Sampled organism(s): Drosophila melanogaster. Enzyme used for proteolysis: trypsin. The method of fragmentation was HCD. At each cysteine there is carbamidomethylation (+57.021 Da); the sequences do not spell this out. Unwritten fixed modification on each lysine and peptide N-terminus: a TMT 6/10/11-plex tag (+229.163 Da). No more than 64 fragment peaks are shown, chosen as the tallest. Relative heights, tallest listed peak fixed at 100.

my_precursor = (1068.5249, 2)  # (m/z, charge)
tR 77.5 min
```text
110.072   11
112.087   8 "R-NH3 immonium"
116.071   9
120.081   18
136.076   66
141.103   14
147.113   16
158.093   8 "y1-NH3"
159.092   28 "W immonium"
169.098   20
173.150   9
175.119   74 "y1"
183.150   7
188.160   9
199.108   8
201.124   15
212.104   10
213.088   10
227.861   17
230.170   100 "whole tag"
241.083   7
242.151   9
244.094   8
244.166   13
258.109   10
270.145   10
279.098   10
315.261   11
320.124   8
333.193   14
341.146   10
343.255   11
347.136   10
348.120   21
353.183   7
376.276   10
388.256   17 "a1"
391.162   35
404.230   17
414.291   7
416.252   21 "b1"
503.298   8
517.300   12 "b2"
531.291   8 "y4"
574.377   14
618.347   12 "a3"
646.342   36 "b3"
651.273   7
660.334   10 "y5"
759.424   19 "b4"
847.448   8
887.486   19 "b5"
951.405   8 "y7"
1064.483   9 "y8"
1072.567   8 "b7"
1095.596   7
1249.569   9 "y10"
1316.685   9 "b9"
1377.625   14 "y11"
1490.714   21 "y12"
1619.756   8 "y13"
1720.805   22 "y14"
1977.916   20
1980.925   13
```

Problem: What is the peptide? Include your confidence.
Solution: WTELQGQLMCEQLDR (confident, 99%)